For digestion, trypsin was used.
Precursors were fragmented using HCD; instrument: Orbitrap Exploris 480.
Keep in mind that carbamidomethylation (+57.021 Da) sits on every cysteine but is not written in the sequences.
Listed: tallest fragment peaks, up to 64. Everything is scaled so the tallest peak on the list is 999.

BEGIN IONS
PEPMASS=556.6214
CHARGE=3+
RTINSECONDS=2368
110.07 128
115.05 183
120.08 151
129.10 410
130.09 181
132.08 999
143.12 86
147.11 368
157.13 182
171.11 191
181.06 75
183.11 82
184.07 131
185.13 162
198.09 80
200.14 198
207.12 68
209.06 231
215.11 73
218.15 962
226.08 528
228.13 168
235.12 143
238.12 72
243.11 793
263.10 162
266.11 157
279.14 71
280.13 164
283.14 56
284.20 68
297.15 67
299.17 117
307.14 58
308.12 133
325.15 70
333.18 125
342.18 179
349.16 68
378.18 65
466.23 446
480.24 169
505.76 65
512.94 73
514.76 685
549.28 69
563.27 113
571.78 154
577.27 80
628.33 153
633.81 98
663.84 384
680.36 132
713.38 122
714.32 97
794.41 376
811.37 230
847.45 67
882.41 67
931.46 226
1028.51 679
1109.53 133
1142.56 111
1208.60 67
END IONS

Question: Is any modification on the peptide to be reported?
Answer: No, none to report.

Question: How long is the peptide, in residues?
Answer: Number of residues: 15.

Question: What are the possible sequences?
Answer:
* NQVALNPHNTVFDAK | 0.99

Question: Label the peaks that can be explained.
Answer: imm. H (110.07), imm. F (120.08), y1-H2O (129.10), y1-NH3 (130.09), internal VA-CO (143.12), y1 (147.11), internal AL-CO (157.13), internal VA (171.11), internal AL (185.13), y2-H2O (200.14), internal PH-CO (207.12), a2 (215.11), y2 (218.15), b2-NH3 (226.08), internal QV (228.13), internal PH (235.12), b2 (243.11), internal FD (263.10), internal VAL (284.20), internal QVA (299.17), b3-NH3 (325.15), y3 (333.18), b3 (342.18), internal NPH (349.16), y8²⁺ (466.23), y4 (480.24), y9-H2O²⁺ (505.76), y9²⁺ (514.76), internal PHNTV (549.28), y10-NH3²⁺ (563.27), y10²⁺ (571.78), y11²⁺ (628.33), y12²⁺ (663.84), y6 (680.36), y13²⁺ (713.38), y7 (794.41), y8 (931.46), y9 (1028.51), y10 (1142.56)

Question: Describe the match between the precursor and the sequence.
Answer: -0.2 ppm, based on a calculated m/z of 556.6215.

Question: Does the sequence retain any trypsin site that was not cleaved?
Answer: It has none.

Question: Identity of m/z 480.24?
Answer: That's y4 at m/z 480.24, in other words the last 4 residues (FDAK), charge 1+.

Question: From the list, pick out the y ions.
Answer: y1, y2, y3, y4, y6, y7, y8, y9, y10, y11, y12 and y13.